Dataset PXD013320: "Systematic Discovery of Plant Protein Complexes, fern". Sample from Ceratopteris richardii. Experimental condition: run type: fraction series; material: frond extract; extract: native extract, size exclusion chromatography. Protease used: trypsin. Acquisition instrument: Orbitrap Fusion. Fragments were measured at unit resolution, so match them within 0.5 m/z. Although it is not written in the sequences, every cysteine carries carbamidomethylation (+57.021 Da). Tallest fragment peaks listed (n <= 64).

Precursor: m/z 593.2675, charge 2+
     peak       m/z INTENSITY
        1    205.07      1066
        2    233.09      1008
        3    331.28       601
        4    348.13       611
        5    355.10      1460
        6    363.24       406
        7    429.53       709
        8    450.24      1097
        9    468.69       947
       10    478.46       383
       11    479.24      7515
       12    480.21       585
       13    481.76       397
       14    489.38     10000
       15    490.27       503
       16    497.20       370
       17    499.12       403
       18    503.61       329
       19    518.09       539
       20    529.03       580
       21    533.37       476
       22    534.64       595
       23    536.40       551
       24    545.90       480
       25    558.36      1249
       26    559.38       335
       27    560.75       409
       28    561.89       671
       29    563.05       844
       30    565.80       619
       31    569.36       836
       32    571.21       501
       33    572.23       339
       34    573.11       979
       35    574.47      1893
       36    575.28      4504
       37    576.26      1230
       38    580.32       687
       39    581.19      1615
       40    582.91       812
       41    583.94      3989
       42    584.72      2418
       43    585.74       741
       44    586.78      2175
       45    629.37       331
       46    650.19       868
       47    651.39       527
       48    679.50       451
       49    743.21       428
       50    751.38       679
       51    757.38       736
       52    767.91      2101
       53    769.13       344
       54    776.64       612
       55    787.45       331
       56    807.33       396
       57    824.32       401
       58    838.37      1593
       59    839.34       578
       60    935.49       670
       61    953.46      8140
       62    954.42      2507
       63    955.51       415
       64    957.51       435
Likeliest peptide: TMDSTSLSSEK
Confidence in the match: 99%
Modified residues: none
Chemical formula: C46H80N12O22S
Theoretical neutral mass: 1184.5231 Da
Mass error: -2.2 ppm
Share of listed intensity explained: 29%
Backbone bonds with an ion: 6 of 10
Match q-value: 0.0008
Protein match: Proteasome subunit alpha type (KP509_04G045700, A0A8T2USL2)
Position in protein: 199-209
Fragment annotation:
m/z 953.46: y9
m/z 583.94: prec-H2O²⁺
m/z 954.42: y9 iso1
m/z 838.37: y8
m/z 450.24: y4
m/z 205.07: a2
m/z 233.09: b2
m/z 650.19: y6
m/z 751.38: y7
m/z 935.49: y9-H2O
m/z 348.13: b3
m/z 839.34: y8 iso1
m/z 518.09: b5-H2O
m/z 363.24: y3